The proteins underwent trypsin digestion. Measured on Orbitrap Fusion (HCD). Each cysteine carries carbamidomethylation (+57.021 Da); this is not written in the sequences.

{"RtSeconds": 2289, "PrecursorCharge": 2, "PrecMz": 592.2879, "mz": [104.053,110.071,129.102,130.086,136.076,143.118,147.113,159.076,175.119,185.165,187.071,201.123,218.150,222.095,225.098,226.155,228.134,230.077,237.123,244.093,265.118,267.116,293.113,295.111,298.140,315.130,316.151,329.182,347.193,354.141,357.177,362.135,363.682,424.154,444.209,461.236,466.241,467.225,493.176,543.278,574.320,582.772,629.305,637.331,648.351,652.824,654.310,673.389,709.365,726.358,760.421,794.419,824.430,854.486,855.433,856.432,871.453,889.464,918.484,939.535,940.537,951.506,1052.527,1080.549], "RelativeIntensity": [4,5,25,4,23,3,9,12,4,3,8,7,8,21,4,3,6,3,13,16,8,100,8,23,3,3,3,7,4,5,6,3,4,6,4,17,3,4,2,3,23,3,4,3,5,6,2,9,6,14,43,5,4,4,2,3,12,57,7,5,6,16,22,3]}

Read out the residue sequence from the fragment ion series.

With a charge of 2+, the precursor at m/z 592.2879 amounts to 1182.561 Da as a neutral molecule.

y series, C-terminal end first, starting from the mass of water plus a proton (19.018):
y1 147.113: +128.095 = K
y2 218.150: +71.037 = A
y3 347.193: +129.043 = E
y4 461.236: +114.043 = N
y5 574.320: +113.084 = L/I
y6 673.389: +99.069 = V
y7 760.421: +87.032 = S
y8 889.464: +129.043 = E
y9 1052.527: +163.063 = Y
Spacing between the final y ion and MH+: 131.04 = M

b series, read from the N-terminus, beginning at a proton (1.007):
b2 295.111: +294.104 = a gap (could be F + M(+15.99), or M + Y, in either order)
b3 424.154: +129.043 = E

The match is the peptide MYESVLNEAK. Its calculated mass is 1182.559 Da. Caveat: nothing in these steps tells L from I.

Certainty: 99%
Explained peaks: {"imm M": 104.053, "y1-H2O": 129.102, "y1-NH3": 130.086, "imm Y": 136.076, "y1": 147.113, "y2-NH3": 201.123, "y2": 218.150, "int(LN)": 228.134, "int(NE)": 244.093, "int(YE-CO)": 265.118, "a2": 267.116, "int(YE)": 293.113, "b2": 295.111, "int(ESV-H2O)": 298.140, "int(NEA)": 315.130, "int(ESV)": 316.151, "y3-H2O": 329.182, "y3": 347.193, "int(LNE)": 357.177, "b3": 424.154, "y4-NH3": 444.209, "y4": 461.236, "b4-H2O": 493.176, "y5": 574.320, "y6": 673.389, "y7": 760.421, "y8-H2O": 871.453, "y8": 889.464, "y9": 1052.527}